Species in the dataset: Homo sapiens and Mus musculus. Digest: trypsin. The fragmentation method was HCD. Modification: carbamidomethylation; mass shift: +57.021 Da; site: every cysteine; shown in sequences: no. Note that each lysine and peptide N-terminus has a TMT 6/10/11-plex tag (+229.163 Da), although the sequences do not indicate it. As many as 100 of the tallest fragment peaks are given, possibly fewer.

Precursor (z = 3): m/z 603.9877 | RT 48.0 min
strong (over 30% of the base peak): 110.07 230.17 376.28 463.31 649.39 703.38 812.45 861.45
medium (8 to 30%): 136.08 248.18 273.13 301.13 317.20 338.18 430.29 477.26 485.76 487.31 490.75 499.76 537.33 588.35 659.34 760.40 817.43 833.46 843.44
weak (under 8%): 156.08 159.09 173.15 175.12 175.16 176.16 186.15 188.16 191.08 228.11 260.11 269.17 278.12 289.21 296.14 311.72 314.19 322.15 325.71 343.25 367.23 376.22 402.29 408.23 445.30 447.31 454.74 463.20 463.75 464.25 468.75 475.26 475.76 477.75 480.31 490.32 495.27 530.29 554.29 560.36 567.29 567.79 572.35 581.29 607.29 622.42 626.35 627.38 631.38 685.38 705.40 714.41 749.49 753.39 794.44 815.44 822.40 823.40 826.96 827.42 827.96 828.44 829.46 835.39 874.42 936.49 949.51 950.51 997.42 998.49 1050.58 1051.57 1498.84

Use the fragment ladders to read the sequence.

For the precursor at m/z 603.9877 in charge state 3+, the neutral mass is 1808.941 Da.

y ions read from the C-terminal end; the starting point is water plus a proton (19.018):
y1 376.28: +357.26 = K(+229.16)
y2 463.31: +87.03 = S
y3 649.39: +186.08 = W
y4 812.45: +163.06 = Y
y5 949.51: +137.06 = H
Mass difference, last y ion to MH+: 860.44 = unidentified residues

The b series is read from the N-terminus and starts from a proton (1.007):
b1 317.20: +316.19 = S with the terminal +229.16
b2 430.29: +113.09 = L/I
b3 487.31: +57.02 = G
b4 588.35: +101.04 = T
b5 703.38: +115.03 = D
b6 760.40: +57.02 = G
b7 861.45: +101.05 = T

With a calculated mass of 1808.946 Da, SLGTDGTHYWSK is the matched peptide. The mass differences alone cannot distinguish L from I.

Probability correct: 99%
Ions assigned: y1 376.28 | y2 463.31 | y3 649.39 | y4 812.45 | y5 949.51 | y5^2 475.26 | y7^2 554.29 | b1 317.20 | b2 430.29 | b3 487.31 | b4 588.35 | b5 703.38 | b6 760.40 | b7 861.45 | b8^2 499.76 | b9^2 581.29 | y2-18 445.30 | y3-18 631.38 | y4-18 794.44 | b5-18 685.38 | b7-18 843.44 | b8-18^2 490.75 | a1 289.21 | a2 402.29 | a4 560.36 | a7 833.46 | int HY-28 273.13 | int GTH-18 278.12 | int GTH 296.14 | int HY 301.13 | immonium H 110.07 | immonium Y 136.08 | immonium W 159.09 | whole tag 230.17 | y5 isotope 950.51